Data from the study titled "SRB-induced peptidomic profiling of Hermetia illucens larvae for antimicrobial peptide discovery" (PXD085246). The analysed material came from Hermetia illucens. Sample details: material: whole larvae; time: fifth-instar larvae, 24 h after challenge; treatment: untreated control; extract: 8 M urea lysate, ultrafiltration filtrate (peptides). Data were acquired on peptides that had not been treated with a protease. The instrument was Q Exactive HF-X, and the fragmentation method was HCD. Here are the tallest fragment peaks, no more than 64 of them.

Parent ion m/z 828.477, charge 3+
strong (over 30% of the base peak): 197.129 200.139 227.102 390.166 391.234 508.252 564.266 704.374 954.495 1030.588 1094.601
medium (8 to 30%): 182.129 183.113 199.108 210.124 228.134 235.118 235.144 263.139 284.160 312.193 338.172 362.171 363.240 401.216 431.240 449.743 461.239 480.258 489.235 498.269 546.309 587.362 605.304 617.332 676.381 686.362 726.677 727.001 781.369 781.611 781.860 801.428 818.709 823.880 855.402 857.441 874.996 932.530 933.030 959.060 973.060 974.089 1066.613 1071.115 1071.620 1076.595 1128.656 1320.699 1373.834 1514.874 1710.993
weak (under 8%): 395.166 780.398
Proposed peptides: {"QVPVPVTVQVDRPVPVQVPHPVP": "good"}
Chemical formula: C115H187N31O30
Monoisotopic mass: 2482.4060 Da
Intensity explained: 24%
Bond coverage: 7 of 22
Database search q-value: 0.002
Protein match: Uncharacterized protein (HERILL_LOCUS8684, A0A7R8URU7)
Residues: 280-302
Fragment assignments: {"y3": 312.193, "y5": 546.309, "y17^2": 932.530, "y19^2": 1030.588, "y21^2": 1128.656, "b2": 228.134, "b14": 1514.874, "b16": 1710.993, "y2-18": 197.129, "y4-18": 431.240, "y18-18^2": 973.060, "y20-18^2": 1071.115, "y20-17^2": 1071.620, "b2-18": 210.124, "a2": 200.139, "y17^2 13C": 933.030}
Further peaks fit a co-eluting peptide: EGAHLPVPPPVPEYVG [z=2] - y3 338.172, b4 395.166, b5 508.252, y5 564.266, b6 605.304, b7 704.374, b8 801.428, y8 857.441, y9 954.495, b11 1094.601, b13 1320.699